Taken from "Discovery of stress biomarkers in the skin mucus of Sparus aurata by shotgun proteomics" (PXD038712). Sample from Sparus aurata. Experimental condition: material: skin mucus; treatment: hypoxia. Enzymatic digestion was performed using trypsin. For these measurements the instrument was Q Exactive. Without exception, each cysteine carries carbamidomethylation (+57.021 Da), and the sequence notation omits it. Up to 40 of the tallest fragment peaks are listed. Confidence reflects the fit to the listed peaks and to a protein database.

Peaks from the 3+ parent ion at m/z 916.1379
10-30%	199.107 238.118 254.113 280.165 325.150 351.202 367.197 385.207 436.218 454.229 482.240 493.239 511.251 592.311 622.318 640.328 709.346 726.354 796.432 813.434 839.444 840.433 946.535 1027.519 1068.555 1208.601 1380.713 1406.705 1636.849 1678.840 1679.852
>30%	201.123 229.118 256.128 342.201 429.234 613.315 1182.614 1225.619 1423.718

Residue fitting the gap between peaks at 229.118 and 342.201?
Gap: 113.083 | Match: leucine or isoleucine (L/I) | Residue mass: 113.084

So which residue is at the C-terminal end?
Lysine (K).

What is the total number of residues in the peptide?
Residue count: 27.

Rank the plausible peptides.
DIISPSLSPSAPASPTPTSTLSR(cit)MGFK (90%)

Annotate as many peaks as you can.
m/z 201.12: a2
m/z 229.12: b2
m/z 1225.62: y11
m/z 342.20: b3
m/z 613.32: b6
m/z 429.23: b4
m/z 256.13: int PSA
m/z 1423.72: y13
m/z 385.21: int ISPS
m/z 726.35: y6
m/z 199.11: int PT
m/z 454.23: int PASPT
m/z 482.24: y4
m/z 238.12: int PSA-H2O
m/z 351.20: y3
m/z 813.43: b8
m/z 511.25: int PSAPAS
m/z 1027.52: y9
m/z 1679.85: y16+i
m/z 1208.60: y11-NH3
m/z 1406.71: y13-NH3
m/z 1678.84: y16
m/z 1068.56: b11
m/z 839.44: y7

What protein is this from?
Caveolae associated protein 2a (CAVIN2, A0A671W2Q9), residues 33 to 59.